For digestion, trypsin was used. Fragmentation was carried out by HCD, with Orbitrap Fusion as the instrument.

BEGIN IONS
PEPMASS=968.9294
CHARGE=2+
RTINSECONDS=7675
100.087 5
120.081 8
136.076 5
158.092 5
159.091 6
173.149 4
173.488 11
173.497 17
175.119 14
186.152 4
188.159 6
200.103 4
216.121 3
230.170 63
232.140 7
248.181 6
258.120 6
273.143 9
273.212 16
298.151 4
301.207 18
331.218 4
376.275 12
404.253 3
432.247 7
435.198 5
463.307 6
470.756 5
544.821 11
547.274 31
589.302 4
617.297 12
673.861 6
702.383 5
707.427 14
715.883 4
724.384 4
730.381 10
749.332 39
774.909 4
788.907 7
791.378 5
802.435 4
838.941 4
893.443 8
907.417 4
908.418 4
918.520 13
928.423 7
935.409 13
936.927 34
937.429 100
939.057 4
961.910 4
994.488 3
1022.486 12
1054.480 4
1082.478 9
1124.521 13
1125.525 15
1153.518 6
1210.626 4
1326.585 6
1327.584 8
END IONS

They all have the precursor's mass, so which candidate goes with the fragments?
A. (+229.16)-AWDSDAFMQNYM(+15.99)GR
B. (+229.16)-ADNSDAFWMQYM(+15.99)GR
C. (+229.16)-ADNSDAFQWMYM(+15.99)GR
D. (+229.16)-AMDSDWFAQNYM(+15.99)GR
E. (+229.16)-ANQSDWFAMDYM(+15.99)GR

D ((+229.16)-AMDSDWFAQNYM(+15.99)GR).

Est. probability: 99%
Labelled peaks:
- 230.170: cleaved tag
- 749.332: b5
- 936.927: prec-CH4SO^2+
- 547.274: b3
- 301.207: b1
- 273.212: a1
- 1125.525: a8
- 175.119: y1
- 935.409: b6
- 1124.521: y9-CH4SO
- 1082.478: b7
- 120.081: imm F
- 1327.584: y11-CH4SO iso1
- 432.247: b2
- 232.140: y2
- 1153.518: b8
- 1326.585: y11-CH4SO
- 159.091: imm W
- 158.092: y1-NH3
- 791.378: y7-CH4SO
- 136.076: imm Y
- 908.418: a6 iso1
- 907.417: a6
- 1054.480: a7
- 404.253: a2